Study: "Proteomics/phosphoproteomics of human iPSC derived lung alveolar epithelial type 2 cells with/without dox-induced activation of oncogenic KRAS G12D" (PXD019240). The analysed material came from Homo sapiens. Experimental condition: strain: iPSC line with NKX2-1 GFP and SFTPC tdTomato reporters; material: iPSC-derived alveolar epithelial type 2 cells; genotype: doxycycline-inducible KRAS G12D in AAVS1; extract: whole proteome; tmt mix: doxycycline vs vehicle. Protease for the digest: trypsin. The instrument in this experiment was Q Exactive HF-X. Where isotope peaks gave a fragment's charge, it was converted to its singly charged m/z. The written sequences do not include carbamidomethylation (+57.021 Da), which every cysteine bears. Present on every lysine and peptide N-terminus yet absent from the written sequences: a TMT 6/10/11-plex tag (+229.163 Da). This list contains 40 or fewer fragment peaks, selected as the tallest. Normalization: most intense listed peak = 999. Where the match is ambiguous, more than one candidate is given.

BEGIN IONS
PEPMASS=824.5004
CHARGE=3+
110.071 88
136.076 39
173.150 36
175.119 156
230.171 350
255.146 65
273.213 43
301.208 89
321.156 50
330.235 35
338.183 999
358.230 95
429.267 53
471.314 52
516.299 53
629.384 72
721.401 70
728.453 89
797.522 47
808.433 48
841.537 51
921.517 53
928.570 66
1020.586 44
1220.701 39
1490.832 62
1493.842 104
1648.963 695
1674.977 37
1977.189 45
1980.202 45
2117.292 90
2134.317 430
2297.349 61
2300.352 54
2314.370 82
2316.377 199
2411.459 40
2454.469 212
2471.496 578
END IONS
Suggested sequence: QIIGRPVVVKLNSGVDYR
Confidence: 90%
Modifications: only the fixed ones | Chemical formula: C106[13C]8H193N29[15N]2O29 | Backbone bonds with an ion: 5 of 17 | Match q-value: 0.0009 | Protein: U6 snRNA-associated Sm-like protein LSm6 (LSM6, P62312) | Organism: Homo sapiens | Observed mass: 2470.479 Da | Residues whose order the peaks leave open: I3-R5, P6-D16
Fragment assignments: {"175.119": "y1", "338.183": "y2", "1674.977": "y13", "358.230": "b1", "471.314": "b2", "797.522": "b5", "2134.317": "b16", "321.156": "y2-NH3", "2117.292": "b16-NH3", "330.235": "a1", "2471.496": "prec", "136.076": "Y immonium", "230.171": "cleaved tag"}